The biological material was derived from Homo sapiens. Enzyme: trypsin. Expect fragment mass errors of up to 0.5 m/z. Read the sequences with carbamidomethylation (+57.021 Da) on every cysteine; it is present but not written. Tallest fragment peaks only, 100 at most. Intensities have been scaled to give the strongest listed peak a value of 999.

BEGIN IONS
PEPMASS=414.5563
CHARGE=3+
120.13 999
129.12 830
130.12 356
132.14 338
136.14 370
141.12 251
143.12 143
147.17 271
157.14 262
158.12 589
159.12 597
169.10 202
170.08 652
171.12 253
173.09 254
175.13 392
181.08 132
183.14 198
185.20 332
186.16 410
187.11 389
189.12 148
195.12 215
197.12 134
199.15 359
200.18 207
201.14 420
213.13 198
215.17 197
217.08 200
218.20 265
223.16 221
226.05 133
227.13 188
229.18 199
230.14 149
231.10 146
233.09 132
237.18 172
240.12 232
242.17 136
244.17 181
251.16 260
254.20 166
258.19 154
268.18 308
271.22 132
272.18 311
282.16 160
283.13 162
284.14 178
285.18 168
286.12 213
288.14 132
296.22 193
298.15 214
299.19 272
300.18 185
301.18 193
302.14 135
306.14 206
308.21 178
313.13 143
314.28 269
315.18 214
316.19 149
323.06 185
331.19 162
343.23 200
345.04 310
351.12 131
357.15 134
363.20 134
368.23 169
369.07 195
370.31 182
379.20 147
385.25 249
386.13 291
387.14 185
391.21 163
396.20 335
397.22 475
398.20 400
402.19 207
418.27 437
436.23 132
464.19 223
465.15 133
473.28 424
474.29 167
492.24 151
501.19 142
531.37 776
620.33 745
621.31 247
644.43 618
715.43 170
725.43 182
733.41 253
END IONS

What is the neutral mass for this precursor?
In daltons, 1240.647, from (m/z − 1.00728) × 3.

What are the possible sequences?
WQGHIFALNR
Conf.: very high

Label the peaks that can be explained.
120.13 imm. F, 159.12 imm. W, 175.13 y1, 385.25 b6²⁺ or y3-NH3, 402.19 y3, 473.28 y4, 474.29 y4 iso1, 620.33 y5, 621.31 y5 iso1, 733.41 y6

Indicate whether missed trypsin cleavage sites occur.
No, none.

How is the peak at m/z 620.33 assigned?
That's y5 at m/z 620.33, in other words the last 5 residues (FALNR), charge 1+.

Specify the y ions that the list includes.
y1, y3, y4, y5 and y6.

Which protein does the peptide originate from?
Repetin (RPTN, Q6XPR3), residues 221 to 230.